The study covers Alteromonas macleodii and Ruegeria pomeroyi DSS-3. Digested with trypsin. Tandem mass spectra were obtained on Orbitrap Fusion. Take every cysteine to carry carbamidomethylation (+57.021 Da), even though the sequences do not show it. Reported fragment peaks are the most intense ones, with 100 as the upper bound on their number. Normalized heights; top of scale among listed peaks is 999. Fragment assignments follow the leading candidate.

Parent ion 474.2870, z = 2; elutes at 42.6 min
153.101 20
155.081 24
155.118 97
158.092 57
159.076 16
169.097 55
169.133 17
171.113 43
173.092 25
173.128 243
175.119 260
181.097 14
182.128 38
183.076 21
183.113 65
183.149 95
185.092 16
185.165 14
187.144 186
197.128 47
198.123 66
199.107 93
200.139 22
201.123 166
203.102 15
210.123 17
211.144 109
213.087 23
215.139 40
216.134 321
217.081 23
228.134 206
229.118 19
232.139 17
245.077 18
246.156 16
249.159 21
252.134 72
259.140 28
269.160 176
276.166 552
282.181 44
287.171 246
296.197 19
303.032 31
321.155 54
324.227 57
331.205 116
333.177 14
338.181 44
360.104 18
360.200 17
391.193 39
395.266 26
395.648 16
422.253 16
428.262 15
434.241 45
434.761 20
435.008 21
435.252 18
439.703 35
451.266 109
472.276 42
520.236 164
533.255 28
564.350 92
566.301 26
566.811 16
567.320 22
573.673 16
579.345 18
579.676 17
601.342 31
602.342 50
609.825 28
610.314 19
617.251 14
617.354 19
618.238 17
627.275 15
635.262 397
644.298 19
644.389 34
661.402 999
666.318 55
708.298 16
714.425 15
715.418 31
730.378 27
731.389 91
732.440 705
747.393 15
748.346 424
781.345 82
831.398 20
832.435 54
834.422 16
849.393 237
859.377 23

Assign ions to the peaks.
mz,ion
175.119,y1
338.181,y2
451.266,y3
564.350,y4
661.402,y5
331.205,y5++
732.440,y6
216.134,b2
287.171,b3
249.159,b5++
158.092,y1-NH3
321.155,y2-NH3
434.241,y3-NH3
715.418,y6-NH3
422.253,y7-NH3++
198.123,b2-H2O
199.107,b2-NH3
269.160,b3-H2O
169.097,int(AP)
183.149,int(PI-CO)
200.139,int(KA)
211.144,int(PI)
282.181,int(API)
324.227,int(PII)
395.266,int(APII)

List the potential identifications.
SKAPIIYR
Posterior probability: 0.99
Probably mixed in: VTIDEDTR, charge 2, m/z 474.74; its peaks: b2 201.123, y2 276.166, y3 391.193, y4 520.236, y5 635.262, y6 748.346, y7 849.393